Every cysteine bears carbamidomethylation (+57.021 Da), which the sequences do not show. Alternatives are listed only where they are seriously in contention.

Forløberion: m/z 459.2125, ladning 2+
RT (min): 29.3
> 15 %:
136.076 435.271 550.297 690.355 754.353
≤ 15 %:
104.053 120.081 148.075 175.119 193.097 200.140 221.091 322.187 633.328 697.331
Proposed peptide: YGM(ox)DIFR
Est. probability: 0.99
Close rivals: none
Formula: C41H60N10O12S | Monoisotopic mass: 916.4113 Da | Bond coverage: 6 of 6 | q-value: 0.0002 | From protein: pyruvate carboxylase (BN1205_032410, V4YQK1) | Residues: 883-889 | Taxon: Toxoplasma gondii | Neutral mass: 916.410 Da | Order not shown by the fragments: none
Peak annotations: 175.119 is y1 +R; 322.187 is y2 +F; 435.271 is y3 +I; 550.297 is y4 +D; 697.331 is y5 +M(ox); 754.353 is y6 +G; 221.091 is b2 +YG; 690.355 is y6-CH4SO; 193.097 is a2; 104.053 is imm M; 120.081 is imm F; 136.076 is imm Y

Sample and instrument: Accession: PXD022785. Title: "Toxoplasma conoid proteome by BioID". The biological source of the sample is Toxoplasma gondii RH. Digestion: trypsin. MS used: Q Exactive.